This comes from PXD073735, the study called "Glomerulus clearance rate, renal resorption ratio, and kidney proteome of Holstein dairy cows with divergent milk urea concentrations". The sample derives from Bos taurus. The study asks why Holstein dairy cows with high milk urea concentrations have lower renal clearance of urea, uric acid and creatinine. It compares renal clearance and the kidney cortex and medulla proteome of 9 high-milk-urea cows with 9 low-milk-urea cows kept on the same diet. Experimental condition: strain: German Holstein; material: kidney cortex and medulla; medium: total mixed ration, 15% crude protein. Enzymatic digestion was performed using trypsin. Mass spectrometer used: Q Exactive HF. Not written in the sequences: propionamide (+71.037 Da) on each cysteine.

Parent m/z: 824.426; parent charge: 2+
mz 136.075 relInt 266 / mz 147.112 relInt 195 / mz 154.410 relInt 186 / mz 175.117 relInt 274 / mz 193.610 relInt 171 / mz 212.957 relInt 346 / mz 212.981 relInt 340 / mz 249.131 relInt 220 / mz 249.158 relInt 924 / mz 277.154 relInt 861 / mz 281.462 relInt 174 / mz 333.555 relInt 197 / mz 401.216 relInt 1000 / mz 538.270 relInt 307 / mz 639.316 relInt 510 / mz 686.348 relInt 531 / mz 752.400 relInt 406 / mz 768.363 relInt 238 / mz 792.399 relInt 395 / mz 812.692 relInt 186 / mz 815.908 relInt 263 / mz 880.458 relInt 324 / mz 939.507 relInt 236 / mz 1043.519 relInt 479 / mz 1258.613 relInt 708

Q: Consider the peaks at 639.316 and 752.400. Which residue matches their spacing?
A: The step is 113.084; leucine or isoleucine (L/I) has residue mass 113.084 and matches it.

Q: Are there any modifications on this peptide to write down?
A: No reportable modification.

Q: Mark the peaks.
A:
immonium Y	136.075
y1	175.117
a2	249.158
b2	277.154
y3	401.216
y4	538.270
y5	639.316
y11^2+	686.348
y6	752.400
precursor-NH3^2+	815.908
y7	880.458
y8	1043.519
y10	1258.613

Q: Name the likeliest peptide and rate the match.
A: LYLSQYQLTHPER
P(correct): 99%

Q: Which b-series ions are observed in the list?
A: b2.

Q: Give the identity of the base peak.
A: The peak at m/z 401.216 is the ion y3, which here means the last 3 residues (PER), charge 1+.

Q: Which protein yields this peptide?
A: GDP-mannose pyrophosphorylase A (GMPPA, A0A3Q1LUY6), residues 260 to 272.